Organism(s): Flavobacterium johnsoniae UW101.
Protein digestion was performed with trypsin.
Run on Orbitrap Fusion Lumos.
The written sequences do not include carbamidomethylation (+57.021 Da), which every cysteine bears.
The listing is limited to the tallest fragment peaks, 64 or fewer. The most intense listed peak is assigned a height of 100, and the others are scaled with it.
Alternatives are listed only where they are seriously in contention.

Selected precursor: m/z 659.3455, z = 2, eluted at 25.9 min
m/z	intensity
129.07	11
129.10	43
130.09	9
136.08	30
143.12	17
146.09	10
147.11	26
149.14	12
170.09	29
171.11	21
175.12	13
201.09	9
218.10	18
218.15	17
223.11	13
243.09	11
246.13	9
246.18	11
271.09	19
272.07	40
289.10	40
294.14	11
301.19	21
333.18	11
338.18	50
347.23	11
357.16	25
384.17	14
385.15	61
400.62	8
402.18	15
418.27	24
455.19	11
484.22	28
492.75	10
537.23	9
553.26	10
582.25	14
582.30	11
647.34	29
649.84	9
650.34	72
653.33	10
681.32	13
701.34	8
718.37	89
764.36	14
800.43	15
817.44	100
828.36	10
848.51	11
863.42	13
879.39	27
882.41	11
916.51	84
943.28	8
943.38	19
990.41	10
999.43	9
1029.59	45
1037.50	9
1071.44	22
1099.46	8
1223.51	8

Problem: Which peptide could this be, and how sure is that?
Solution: QCIVVANDATVK
Est. probability: 0.99

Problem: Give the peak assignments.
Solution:
y8 817.44
y7 718.37
y9 916.51
prec-18^2+ 650.34
b3-17 385.15
y10 1029.59
y1-18 129.10
b2-17 272.07
b2 289.10
y6 647.34
b4-17 484.22
y1 147.11
y4 418.27
internal VA 171.11
b2-18 271.09
internal VA-28 143.12
b3 402.18
b3-18 384.17
y3 347.23
b8-18 882.41
b5-18 582.30
y2 246.18
y1-17 130.09
y7-17 701.34
Apparently also in the isolation window: NMQDM(+15.99)VEDYR, charge 2, m/z 658.76; its peaks: y1 175.12, y2 338.18, y4 582.25, y5 681.32, y6 828.36, y7 943.38, y8 1071.44